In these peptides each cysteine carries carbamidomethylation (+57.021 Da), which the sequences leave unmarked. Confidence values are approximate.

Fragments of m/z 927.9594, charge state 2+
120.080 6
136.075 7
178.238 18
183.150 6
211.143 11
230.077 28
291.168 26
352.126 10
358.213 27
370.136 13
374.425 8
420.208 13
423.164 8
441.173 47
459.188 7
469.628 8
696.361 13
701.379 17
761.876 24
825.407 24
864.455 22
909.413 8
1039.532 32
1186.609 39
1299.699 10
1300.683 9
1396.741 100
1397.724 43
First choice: GGDAGTPLFLTEYIESGK
Confidence: confident
Other contenders: n/a
Modifications: none
Formula: C83H127N19O29
Theoretical neutral mass: 1853.9047 Da
Share of listed intensity explained: 69%
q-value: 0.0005
Protein match: Carboxypeptidase (LOC113494524, A0A7E5VK88)
Species: Trichoplusia ni
Measured neutral mass: 1853.904 Da
Order not shown by the fragments: G1-D3, A4-T6, L10-T11, Y13-I14, S16-K18
Interpreted peaks: F immonium at 120.080, Y immonium at 136.075, internal PL-CO at 183.150, internal PL at 211.143, b(3) at 230.077, y(3) at 291.168, internal PLF at 358.213, y(4) at 420.208, b(6)-H2O at 441.173, b(6) at 459.188, y(6) at 696.361, y(7) at 825.407, y(8)-NH3 at 909.413, y(9) at 1039.532, y(10) at 1186.609, y(11) at 1299.699, y(12) at 1396.741

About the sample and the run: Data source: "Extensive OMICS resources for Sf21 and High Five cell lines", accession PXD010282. Organisms in this study: Spodoptera frugiperda and Trichoplusia ni. The sample: strain: High Five; material: cells; extract: tryptic peptides, high pH reversed-phase prefractionated; method: MaxQuant Andromeda peak list, HCD FTMS. The peptides result from digestion with trypsin. Fragment m/z values are singly charged equivalents where a charge could be assigned, and as recorded otherwise.